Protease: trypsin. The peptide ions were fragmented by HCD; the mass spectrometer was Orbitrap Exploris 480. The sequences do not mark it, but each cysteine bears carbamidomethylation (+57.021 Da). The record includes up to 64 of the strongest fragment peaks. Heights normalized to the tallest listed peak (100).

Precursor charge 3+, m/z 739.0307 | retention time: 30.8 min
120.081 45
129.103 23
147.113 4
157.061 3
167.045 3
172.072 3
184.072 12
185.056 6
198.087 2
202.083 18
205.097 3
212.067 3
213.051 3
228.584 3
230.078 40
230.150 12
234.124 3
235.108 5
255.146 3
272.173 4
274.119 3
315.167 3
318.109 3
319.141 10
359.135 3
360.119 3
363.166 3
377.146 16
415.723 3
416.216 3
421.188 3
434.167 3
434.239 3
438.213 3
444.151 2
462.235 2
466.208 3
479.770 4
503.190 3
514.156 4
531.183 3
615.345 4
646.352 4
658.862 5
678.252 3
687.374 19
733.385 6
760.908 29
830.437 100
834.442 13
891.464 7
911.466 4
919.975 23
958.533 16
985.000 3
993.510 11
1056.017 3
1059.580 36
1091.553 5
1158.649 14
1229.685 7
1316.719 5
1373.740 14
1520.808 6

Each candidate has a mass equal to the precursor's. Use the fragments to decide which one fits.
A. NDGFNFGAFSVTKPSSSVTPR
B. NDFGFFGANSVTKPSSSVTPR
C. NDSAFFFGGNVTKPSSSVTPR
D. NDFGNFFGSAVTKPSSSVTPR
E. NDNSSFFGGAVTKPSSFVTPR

D
Matched b and y ions per candidate: 16 for A, 15 for B, 11 for C, 24 for D and 3 for E.

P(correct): 99%
Identified fragments: 120.08: imm(F), 172.07: int(GN), 202.08: a2, 205.10: int(FG), 212.07: b2-H2O, 213.05: b2-NH3, 230.08: b2, 230.15: int(TK), 255.15: y2-NH3, 272.17: y2, 315.17: y6-NH3(2+), 319.14: int(FGN), 359.14: b3-H2O, 360.12: b3-NH3, 363.17: int(FGSA), 377.15: b3, 415.72: y8(2+), 434.17: b4, 466.21: int(FGNF), 479.77: y9(2+), 531.18: b5-NH3, 615.35: y12(2+), 646.35: y6, 658.86: y13(2+), 678.25: b6-NH3, 687.37: y14(2+), 733.39: y7, 760.91: y15(2+), 830.44: y8, 834.44: y16(2+), 891.46: y17(2+), 911.47: y18-NH3(2+), 919.98: y18(2+), 958.53: y9, 985.00: y19-NH3(2+), 993.51: y19(2+), 1059.58: y10, 1158.65: y11, 1229.69: y12, 1316.72: y13, 1373.74: y14, 1520.81: y15